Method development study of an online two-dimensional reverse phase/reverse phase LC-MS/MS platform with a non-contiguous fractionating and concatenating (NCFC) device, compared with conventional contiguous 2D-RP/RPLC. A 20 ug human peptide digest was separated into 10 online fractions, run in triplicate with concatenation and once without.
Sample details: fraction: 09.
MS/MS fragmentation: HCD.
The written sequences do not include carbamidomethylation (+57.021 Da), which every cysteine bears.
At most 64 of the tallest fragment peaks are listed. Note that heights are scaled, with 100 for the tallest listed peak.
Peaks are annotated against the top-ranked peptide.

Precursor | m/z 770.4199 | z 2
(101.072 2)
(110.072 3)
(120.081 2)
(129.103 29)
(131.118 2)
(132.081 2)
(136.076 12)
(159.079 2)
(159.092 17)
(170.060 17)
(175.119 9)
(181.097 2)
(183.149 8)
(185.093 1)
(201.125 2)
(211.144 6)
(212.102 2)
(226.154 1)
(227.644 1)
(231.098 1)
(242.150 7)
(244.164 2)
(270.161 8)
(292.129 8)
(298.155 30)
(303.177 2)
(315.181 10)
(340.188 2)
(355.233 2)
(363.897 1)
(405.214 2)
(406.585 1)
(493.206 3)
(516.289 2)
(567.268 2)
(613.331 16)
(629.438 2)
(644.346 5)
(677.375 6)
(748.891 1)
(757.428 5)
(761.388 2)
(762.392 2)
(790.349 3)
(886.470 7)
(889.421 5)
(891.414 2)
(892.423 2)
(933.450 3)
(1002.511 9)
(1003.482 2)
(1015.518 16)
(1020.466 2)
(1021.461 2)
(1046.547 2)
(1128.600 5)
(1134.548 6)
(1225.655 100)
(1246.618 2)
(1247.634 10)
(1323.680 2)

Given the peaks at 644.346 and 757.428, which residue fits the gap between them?
Peak-to-peak difference 113.082; matches leucine or isoleucine (L/I), residue mass 113.084.

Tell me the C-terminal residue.
R = arginine.

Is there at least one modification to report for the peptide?
No, none to report.

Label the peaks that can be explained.
175.119 y1 +R | 303.177 y2 +Q | 516.289 y4 +NV | 644.346 y5 +Q | 757.428 y6 +L | 886.470 y7 +E | 1015.518 y8 +E | 1128.600 y9 +I | 1225.655 y10 +P | 613.331 y10^2 | 677.375 y11^2 +K | 315.181 b2 +WK | 298.155 b2-NH3 | 183.149 internal PI-CO | 211.144 internal PI | 226.154 internal KP | 242.150 internal LQ | 340.188 internal PIE | 101.072 Imm-Q | 159.092 Imm-W

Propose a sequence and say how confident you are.
WKPIEELQNVQR, 0.99

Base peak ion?
The ion y10 accounts for m/z 1225.655: the last 10 residues (PIEELQNVQR), charge 1+.

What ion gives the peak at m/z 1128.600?
The peak at m/z 1128.600 belongs to y9, i.e. the last 9 residues (IEELQNVQR), charge 1+.

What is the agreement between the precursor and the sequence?
The mass error is +3.1 ppm, as the calculated m/z is 770.4175.

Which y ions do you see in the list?
y1, y2, y4, y5, y6, y7, y8, y9, y10 and y11.